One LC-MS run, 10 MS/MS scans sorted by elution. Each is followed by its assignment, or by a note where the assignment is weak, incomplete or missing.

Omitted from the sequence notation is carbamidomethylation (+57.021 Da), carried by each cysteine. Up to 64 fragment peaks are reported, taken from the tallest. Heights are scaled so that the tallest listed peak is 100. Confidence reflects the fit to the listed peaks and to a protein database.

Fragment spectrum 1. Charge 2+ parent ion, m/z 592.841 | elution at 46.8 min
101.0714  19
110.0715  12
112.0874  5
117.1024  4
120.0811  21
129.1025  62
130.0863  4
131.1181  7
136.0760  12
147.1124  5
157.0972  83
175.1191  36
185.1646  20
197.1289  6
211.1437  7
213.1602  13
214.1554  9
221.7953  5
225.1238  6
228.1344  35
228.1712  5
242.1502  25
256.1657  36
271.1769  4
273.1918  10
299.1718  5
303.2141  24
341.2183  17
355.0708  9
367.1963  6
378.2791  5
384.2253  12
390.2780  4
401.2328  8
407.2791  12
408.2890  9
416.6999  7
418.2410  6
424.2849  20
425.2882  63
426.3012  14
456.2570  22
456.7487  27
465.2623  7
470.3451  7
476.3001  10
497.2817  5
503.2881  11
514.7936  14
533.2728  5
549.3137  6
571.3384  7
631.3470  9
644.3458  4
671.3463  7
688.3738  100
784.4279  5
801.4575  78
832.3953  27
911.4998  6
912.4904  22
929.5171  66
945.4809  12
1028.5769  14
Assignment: [Carbamyl]-LVQLGQAEKR (0.99)
Labelled peaks: Q immonium 101.0714 | R-NH3 immonium 112.0874 | a1 129.1025 | b1 157.0972 | y1 175.1191 | internal QL-CO 214.1554 | internal VQ 228.1344 | a2 228.1712 | internal QL 242.1502 | b2 256.1657 | internal QLG 299.1718 | y2 303.2141 | internal VQL 341.2183 | b3-NH3 367.1963 | b3 384.2253 | y7²⁺ 401.2328 | y8-H2O²⁺ 456.2570 | y8-NH3²⁺ 456.7487 | y8²⁺ 465.2623 | y9²⁺ 514.7936 | y5 631.3470 | y6-NH3 671.3463 | y6 688.3738 | y7-NH3 784.4279 | y7 801.4575 | y8-H2O 911.4998 | y8-NH3 912.4904 | y8 929.5171 | y9 1028.5769

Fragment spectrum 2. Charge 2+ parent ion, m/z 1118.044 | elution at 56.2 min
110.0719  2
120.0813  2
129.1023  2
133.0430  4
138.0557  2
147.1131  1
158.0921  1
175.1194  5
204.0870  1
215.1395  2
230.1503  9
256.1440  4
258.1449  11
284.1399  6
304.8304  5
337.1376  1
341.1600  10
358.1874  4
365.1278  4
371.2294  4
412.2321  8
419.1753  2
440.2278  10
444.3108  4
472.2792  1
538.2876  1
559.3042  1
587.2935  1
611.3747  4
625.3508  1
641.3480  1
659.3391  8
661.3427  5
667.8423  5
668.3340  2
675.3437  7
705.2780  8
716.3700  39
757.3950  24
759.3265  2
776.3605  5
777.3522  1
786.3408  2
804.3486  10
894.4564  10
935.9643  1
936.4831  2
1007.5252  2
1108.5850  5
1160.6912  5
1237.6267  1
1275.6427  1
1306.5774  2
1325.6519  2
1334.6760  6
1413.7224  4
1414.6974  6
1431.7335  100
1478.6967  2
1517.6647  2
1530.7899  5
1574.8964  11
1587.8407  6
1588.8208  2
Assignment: FGCPWGVPPETIHPGNVQSR (0.99)
Labelled peaks: H immonium 110.0719 | F immonium 120.0813 | C(cam) immonium 133.0430 | y1-NH3 158.0921 | y1 175.1194 | internal TI 215.1395 | internal PW-CO 256.1440 | internal PW 284.1399 | a3 337.1376 | internal PWG 341.1600 | b3 365.1278 | internal PWGV 440.2278 | internal PPETI 538.2876 | y12-NH3²⁺ 659.3391 | y12²⁺ 667.8423 | internal PPETIH 675.3437 | b6 705.2780 | y13²⁺ 716.3700 | y7 757.3950 | b7-H2O 786.3408 | b7 804.3486 | y8 894.4564 | y17²⁺ 935.9643 | y9 1007.5252 | y10 1108.5850 | y11 1237.6267 | y12 1334.6760 | y13-H2O 1413.7224 | y13-NH3 1414.6974 | y13 1431.7335 | b13 1478.6967 | y14 1530.7899 | y15 1587.8407

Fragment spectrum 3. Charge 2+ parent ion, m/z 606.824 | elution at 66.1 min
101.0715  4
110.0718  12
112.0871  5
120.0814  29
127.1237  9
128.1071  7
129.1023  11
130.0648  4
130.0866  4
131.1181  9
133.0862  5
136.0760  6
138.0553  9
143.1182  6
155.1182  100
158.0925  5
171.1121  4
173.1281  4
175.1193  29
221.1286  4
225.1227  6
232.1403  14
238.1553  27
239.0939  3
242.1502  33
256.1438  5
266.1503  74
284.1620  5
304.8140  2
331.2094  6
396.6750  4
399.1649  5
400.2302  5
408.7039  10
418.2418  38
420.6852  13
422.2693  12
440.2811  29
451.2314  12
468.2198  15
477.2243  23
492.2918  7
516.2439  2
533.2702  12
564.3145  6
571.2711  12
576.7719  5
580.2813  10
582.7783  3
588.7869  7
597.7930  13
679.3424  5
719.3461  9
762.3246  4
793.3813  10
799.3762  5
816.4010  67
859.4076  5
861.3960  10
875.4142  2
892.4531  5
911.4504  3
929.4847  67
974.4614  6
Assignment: [Acetyl]-IQLPWDSVGR (0.99)
Labelled peaks: Q immonium 101.0715 | R-NH3 immonium 112.0871 | a1 128.1071 | y1-NH3 158.0925 | y1 175.1193 | y2 232.1403 | internal QL 242.1502 | b2-H2O 266.1503 | b2 284.1620 | y3 331.2094 | internal PWD 399.1649 | y4-H2O 400.2302 | y7²⁺ 408.7039 | y4 418.2418 | y5-NH3 516.2439 | y5 533.2702 | y6 719.3461 | y7-NH3 799.3762 | y7 816.4010 | y8 929.4847

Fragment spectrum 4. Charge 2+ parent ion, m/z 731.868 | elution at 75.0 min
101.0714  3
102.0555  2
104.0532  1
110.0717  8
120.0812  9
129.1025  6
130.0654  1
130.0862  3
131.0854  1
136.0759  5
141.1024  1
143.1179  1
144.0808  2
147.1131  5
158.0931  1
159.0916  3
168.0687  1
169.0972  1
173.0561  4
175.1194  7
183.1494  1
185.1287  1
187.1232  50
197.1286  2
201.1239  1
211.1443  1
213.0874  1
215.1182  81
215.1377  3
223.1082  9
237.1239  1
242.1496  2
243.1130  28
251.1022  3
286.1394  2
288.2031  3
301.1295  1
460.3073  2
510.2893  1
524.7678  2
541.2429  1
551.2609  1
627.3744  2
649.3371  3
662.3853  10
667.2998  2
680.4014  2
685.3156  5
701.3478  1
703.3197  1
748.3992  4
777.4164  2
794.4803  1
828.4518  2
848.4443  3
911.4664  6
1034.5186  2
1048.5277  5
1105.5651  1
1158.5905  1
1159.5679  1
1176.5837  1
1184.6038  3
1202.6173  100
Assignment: [Acetyl]-AFPAWADTSVLSR (0.98)
Labelled peaks: F immonium 120.0812 | internal PA-CO 141.1024 | y1-NH3 158.0931 | W immonium 159.0916 | internal PA 169.0972 | y1 175.1194 | internal LS 201.1239 | b2-H2O 243.1130 | internal PAWAD 541.2429 | y6 662.3853 | y7 777.4164 | y8 848.4443 | y9 1034.5186 | y10 1105.5651 | y11-H2O 1184.6038 | y11 1202.6173

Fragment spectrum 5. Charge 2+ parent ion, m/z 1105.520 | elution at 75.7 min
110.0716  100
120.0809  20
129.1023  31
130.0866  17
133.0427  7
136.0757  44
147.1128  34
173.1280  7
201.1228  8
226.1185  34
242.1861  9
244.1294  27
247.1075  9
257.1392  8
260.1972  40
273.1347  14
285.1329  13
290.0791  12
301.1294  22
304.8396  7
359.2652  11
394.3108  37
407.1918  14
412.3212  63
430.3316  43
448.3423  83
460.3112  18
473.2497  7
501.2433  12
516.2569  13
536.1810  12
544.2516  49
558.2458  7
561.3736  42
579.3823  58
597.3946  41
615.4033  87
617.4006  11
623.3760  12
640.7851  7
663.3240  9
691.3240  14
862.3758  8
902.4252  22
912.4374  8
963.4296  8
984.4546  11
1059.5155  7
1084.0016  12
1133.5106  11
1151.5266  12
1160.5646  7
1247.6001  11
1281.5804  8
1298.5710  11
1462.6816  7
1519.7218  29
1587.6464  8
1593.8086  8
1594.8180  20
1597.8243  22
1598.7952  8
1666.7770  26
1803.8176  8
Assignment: [Carbamyl]-SIYHFGNTSTFCEYTVIK (0.99)
Labelled peaks: H immonium 110.0716 | F immonium 120.0809 | y1-H2O 129.1023 | y1-NH3 130.0866 | C(cam) immonium 133.0427 | Y immonium 136.0757 | y1 147.1128 | internal TV-CO 173.1280 | internal TV 201.1228 | b2-H2O 226.1185 | y2-H2O 242.1861 | b2 244.1294 | internal HF-CO 257.1392 | y2 260.1972 | internal YH-CO 273.1347 | internal HF 285.1329 | internal CE 290.0791 | internal YH 301.1294 | y3 359.2652 | b3 407.1918 | y4 460.3112 | a4 516.2569 | b4 544.2516 | y5 623.3760 | b11-H2O²⁺ 640.7851 | a5 663.3240 | b5 691.3240 | b7 862.3758 | y15²⁺ 902.4252 | y7 912.4374 | b8 963.4296 | y8 1059.5155 | b10-H2O 1133.5106 | b10 1151.5266 | y9 1160.5646 | y10 1247.6001 | b11 1298.5710 | y12 1462.6816 | y13 1519.7218 | b13 1587.6464 | y14 1666.7770 | y15 1803.8176

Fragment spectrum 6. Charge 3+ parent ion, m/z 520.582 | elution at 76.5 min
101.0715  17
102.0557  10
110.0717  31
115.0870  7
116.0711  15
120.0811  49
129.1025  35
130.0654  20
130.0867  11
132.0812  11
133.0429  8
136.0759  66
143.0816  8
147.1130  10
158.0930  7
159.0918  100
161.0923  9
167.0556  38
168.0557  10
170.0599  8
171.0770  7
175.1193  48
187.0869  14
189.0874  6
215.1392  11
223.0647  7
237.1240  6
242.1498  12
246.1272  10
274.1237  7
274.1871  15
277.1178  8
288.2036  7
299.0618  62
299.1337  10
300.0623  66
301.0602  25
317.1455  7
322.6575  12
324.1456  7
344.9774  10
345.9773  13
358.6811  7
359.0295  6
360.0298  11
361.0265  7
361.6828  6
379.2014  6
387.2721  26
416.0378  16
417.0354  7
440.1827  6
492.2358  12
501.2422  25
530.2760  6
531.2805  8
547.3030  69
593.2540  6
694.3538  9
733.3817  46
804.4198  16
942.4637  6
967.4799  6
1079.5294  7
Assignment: STQFEYAWCLVR (0.99)
Labelled peaks: Q immonium 101.0715 | E immonium 102.0557 | F immonium 120.0811 | C(cam) immonium 133.0429 | Y immonium 136.0759 | y1-NH3 158.0930 | W immonium 159.0918 | a2 161.0923 | b2-H2O 171.0770 | y1 175.1193 | b2 189.0874 | internal CL-CO 246.1272 | internal CL 274.1237 | y2 274.1871 | internal FE 277.1178 | b3-H2O 299.1337 | b3 317.1455 | y5-NH3²⁺ 358.6811 | y3 387.2721 | internal FEY 440.1827 | y4-NH3 530.2760 | y4 547.3030 | b5 593.2540 | y5 733.3817 | y6 804.4198 | y7 967.4799

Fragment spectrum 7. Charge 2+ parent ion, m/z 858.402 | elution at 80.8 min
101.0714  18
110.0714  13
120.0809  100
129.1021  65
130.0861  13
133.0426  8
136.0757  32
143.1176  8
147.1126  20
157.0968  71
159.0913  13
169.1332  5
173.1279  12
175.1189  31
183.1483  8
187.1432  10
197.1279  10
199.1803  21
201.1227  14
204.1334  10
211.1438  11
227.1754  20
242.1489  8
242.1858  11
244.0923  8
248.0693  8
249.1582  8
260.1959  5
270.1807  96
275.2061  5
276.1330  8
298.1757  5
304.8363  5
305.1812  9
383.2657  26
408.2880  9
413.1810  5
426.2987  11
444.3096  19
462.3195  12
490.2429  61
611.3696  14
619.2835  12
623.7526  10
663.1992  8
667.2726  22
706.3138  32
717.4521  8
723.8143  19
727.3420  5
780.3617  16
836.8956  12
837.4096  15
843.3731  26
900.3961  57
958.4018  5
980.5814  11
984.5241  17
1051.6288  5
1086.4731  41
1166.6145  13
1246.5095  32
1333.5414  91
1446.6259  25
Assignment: [Carbamyl]-LLISCWGHSEPSMR (0.99)
Labelled peaks: H immonium 110.0714 | a1 129.1021 | C(cam) immonium 133.0426 | b1 157.0968 | W immonium 159.0913 | internal IS-CO 173.1279 | y1 175.1189 | internal LI-CO 199.1803 | internal IS 201.1227 | internal LI 227.1754 | a2 242.1858 | internal SC 248.0693 | b2 270.1807 | b3 383.2657 | y7-H2O²⁺ 413.1810 | y4 490.2429 | y5 619.2835 | y10²⁺ 623.7526 | y11²⁺ 667.2726 | y6 706.3138 | y12²⁺ 723.8143 | y13²⁺ 780.3617 | y7 843.3731 | y8 900.3961 | y9 1086.4731 | y10 1246.5095 | y11 1333.5414 | y12 1446.6259

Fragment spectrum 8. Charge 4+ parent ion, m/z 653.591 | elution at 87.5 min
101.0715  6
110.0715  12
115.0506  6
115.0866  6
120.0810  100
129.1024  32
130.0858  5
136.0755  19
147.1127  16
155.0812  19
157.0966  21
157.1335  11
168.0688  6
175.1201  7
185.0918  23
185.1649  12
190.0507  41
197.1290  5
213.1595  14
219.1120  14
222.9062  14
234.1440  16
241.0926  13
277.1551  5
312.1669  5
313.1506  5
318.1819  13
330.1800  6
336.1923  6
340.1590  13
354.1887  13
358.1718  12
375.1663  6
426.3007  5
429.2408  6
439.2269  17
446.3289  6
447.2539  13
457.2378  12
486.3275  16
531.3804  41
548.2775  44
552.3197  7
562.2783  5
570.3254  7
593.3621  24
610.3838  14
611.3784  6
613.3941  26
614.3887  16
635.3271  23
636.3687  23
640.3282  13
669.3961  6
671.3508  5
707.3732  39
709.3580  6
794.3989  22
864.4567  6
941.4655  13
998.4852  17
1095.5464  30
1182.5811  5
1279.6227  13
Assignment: GGGSVVIVSSIAAFSPSPGFSPYNVSK (0.99)
Labelled peaks: b2 115.0506 | F immonium 120.0810 | y1-H2O 129.1024 | y1-NH3 130.0858 | Y immonium 136.0755 | y1 147.1127 | internal PG 155.0812 | internal SP-CO 157.0966 | internal SP 185.0918 | internal VI-CO 185.1649 | internal VI 213.1595 | internal AF 219.1120 | y2 234.1440 | b4-H2O 241.0926 | b5-H2O 340.1590 | y6²⁺ 354.1887 | b5 358.1718 | internal PYN 375.1663 | y4-H2O 429.2408 | b6-H2O 439.2269 | y4 447.2539 | b6 457.2378 | y10²⁺ 548.2775 | b7-H2O 552.3197 | b7 570.3254 | y12²⁺ 640.3282 | b8 669.3961 | y6 707.3732 | y7 794.3989 | y8 941.4655 | y9 998.4852 | y10 1095.5464 | y11 1182.5811 | y12 1279.6227

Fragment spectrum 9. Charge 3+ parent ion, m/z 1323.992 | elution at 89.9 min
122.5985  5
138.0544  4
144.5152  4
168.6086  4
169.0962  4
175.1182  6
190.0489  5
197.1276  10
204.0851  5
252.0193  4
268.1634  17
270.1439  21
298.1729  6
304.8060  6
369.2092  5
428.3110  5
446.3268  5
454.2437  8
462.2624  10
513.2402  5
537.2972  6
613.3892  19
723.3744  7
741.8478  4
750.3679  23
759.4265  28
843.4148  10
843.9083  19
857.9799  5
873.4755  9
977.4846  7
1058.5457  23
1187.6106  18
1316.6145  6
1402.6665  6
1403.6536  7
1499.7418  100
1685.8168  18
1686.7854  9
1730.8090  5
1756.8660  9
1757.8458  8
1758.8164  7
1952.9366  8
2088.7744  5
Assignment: LFATEATSDWLNANNVPATPVAWPSQEGQNPSLSSIR selected as M+1 (0.85)
Labelled peaks: internal PA 169.0962 | y1 175.1182 | internal VP 197.1276 | internal VPA 268.1634 | internal PAT 270.1439 | internal TPV 298.1729 | internal VPAT 369.2092 | internal PVAW 454.2437 | y4 462.2624 | internal PATPVA 537.2972 | y14²⁺ 750.3679 | y7 759.4265 | y15²⁺ 843.4148 | y8 873.4755 | y10 1058.5457 | y11 1187.6106 | y13 1402.6665 | b13-NH3 1403.6536 | y14 1499.7418 | y15 1685.8168 | b16-NH3 1730.8090 | y16 1756.8660

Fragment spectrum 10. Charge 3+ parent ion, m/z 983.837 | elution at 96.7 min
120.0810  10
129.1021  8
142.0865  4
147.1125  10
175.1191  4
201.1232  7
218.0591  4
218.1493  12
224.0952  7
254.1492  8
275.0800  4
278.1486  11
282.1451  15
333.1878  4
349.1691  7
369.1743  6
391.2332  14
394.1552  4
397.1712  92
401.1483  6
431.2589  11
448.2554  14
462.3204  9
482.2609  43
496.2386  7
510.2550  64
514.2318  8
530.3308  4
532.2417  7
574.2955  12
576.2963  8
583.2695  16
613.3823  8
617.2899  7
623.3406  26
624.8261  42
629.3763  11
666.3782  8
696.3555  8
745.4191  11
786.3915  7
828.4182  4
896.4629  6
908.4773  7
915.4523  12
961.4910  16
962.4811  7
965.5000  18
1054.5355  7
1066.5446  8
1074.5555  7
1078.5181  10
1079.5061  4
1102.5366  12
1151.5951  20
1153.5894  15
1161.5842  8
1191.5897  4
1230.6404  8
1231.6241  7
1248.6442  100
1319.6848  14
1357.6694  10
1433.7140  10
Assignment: QGIDILYSGSQK[Acetyl]ALNAPPGTSLISFSDK (0.80); [Acetyl]-QGIDILYSGSQKALNAPPGTSLISFSDK (0.10)
Positional isomers that this scan does not fully resolve.
Labelled peaks (best match): F immonium 120.0810 | y1-H2O 129.1021 | y1 147.1125 | internal SL 201.1232 | b3-NH3 282.1451 | y3 349.1691 | b4-NH3 397.1712 | y4 496.2386 | b5-NH3 510.2550 | y11²⁺ 576.2963 | y5 583.2695 | b6-NH3 623.3406 | y12²⁺ 624.8261 | y6 696.3555 | b7-NH3 786.3915 | y8 896.4629 | y10 1054.5355 | y11 1151.5951 | y12-H2O 1230.6404 | y12-NH3 1231.6241 | y12 1248.6442 | y13 1319.6848 | y14 1433.7140

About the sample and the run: The sample was sourced from Homo sapiens. The protease here was trypsin. Fragmentation was done with HCD.